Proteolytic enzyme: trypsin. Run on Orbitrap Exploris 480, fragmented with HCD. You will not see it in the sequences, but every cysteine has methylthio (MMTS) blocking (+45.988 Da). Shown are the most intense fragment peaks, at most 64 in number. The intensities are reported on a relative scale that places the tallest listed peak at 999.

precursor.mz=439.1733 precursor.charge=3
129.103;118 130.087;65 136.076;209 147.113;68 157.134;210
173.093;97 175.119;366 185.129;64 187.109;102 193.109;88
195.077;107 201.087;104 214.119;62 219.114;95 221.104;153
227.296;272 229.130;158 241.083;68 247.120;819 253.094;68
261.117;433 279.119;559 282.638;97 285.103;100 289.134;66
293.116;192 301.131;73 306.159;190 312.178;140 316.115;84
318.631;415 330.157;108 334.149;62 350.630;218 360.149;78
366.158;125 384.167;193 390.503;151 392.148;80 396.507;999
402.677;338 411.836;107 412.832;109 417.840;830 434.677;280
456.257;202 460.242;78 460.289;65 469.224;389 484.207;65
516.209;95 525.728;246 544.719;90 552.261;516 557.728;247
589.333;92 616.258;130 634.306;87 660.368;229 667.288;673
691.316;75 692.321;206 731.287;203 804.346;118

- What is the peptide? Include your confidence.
  1) HM[+15.9949]YHDM[+15.9949]YMR	0.99

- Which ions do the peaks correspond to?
  136.076 is imm Y, 175.119 is y1+, 221.104 is b2-CH4SO+, 285.103 is b2+, 289.134 is y2-NH3+, 293.116 is b4++, 306.159 is y2+, 350.630 is b5++, 384.167 is b3-CH4SO+, 402.677 is y6-CH4SO++, 417.840 is prec-CH4SO+++, 434.677 is y6++, 469.224 is y3+, 484.207 is y7-CH4SO++, 516.209 is y7++, 552.261 is y4-CH4SO+, 616.258 is y4+, 667.288 is y5-CH4SO+, 731.287 is y5+, 804.346 is y6-CH4SO+

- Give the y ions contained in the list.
  y1, y2, y3, y4, y5, y6 and y7.

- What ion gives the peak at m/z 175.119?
  It is y1+ at m/z 175.119: the last residue (R), charge 1+.

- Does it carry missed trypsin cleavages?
  None present.